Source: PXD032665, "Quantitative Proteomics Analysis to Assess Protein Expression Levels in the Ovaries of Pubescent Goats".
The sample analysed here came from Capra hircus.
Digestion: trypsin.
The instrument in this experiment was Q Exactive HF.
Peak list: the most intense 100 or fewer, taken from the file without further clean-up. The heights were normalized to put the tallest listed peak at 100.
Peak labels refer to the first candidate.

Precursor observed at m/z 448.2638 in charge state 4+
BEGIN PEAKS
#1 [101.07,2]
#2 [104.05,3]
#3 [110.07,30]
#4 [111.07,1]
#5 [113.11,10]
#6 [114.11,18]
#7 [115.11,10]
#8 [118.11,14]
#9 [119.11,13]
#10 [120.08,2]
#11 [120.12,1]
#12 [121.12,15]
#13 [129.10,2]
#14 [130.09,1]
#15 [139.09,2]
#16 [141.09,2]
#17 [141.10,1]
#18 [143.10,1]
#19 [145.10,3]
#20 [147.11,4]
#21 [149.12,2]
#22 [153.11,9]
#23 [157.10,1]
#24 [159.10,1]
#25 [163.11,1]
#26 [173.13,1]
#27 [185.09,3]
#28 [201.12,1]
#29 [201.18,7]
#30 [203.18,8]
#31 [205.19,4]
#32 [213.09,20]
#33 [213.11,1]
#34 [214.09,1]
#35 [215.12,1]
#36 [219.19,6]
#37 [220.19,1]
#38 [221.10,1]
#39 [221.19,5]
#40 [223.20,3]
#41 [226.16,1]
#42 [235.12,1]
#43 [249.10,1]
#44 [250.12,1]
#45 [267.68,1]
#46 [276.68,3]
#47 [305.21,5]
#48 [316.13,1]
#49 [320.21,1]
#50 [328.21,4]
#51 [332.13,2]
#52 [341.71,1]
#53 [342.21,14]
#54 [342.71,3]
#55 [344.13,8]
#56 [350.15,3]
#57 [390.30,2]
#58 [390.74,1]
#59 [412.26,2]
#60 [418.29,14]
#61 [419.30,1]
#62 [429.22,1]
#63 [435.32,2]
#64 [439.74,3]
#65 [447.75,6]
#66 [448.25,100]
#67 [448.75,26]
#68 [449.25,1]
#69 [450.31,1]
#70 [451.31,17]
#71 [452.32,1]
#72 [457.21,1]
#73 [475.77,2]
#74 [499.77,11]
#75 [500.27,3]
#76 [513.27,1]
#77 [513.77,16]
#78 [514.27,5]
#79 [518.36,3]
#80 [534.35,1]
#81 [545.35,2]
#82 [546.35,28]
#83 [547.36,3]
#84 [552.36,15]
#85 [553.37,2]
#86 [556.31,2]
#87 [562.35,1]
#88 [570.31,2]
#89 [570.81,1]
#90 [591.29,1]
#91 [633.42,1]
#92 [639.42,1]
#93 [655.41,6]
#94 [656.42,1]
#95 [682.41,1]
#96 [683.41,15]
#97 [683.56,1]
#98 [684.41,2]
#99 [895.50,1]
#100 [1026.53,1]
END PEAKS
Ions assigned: {"101.07": "Imm-Q", "104.05": "Imm-M", "110.07": "Imm-H", "111.07": "Imm-H M+1", "113.11": "tag reporter", "114.11": "tag reporter", "115.11": "tag reporter", "118.11": "tag reporter", "119.11": "tag reporter", "120.12": "tag reporter", "121.12": "tag reporter", "173.13": "internal VT-CO", "185.09": "internal PD-CO", "201.12": "internal VT", "213.09": "internal PD", "214.09": "internal PD M+1", "226.16": "y1(2+)", "235.12": "internal HP", "267.68": "y2-H2O(2+)", "276.68": "y2(2+)", "342.21": "b3(2+)", "342.71": "b3(2+) M+1", "344.13": "internal PDM", "350.15": "internal HPD", "390.30": "a1", "390.74": "b4(2+)", "418.29": "b1", "419.30": "b1 M+1", "439.74": "b5-NH3(2+)", "451.31": "y1", "452.32": "y1 M+1", "457.21": "internal PDML", "513.77": "b6(2+)", "514.27": "b6(2+) M+1", "518.36": "a2", "534.35": "y2-H2O", "546.35": "b2", "552.36": "y2", "553.37": "y2 M+1", "570.31": "b7(2+)", "570.81": "b7(2+) M+1", "633.42": "y3-H2O", "655.41": "a3", "656.42": "a3 M+1", "683.41": "b3", "684.41": "b3 M+1", "895.50": "b5", "1026.53": "b6"}
Sequence: (+304.21)-LQHPDMLVTK(+304.21), 99%
Modified residues: an iTRAQ 8-plex tag on the N-terminus and an iTRAQ 8-plex tag on K10 | Molecular formula: C66[13C]14H136N20[15N]2O21S | Bond coverage: 9 of 9 | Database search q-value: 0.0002